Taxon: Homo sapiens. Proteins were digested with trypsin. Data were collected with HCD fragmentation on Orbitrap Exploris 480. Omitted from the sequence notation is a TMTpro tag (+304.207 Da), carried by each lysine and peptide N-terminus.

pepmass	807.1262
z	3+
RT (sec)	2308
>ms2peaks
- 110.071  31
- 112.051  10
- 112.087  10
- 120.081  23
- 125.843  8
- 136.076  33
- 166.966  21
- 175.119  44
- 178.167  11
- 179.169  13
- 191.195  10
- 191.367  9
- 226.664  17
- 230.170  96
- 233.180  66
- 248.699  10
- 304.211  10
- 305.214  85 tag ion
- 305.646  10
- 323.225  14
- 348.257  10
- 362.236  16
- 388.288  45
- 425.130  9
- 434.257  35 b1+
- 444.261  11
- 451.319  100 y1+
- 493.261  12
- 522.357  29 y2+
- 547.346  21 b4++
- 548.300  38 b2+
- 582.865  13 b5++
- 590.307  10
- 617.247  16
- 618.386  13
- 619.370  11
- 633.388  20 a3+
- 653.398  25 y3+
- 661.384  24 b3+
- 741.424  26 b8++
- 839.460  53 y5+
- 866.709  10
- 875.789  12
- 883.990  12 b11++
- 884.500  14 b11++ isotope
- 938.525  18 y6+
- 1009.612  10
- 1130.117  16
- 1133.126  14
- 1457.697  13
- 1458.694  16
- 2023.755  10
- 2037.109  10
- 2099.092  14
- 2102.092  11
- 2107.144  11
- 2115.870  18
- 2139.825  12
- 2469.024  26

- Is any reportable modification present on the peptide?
  No, none to report.

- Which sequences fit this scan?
  1) ENIKASTEVGEMAK (confidence 0.99)

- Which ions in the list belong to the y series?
  y1, y2, y3, y5 and y6.

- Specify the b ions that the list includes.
  b1, b2, b3, b4, b5, b8 and b11.

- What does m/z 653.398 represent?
  The peak at m/z 653.398 is y3+: the last 3 residues (MAK), charge 1+.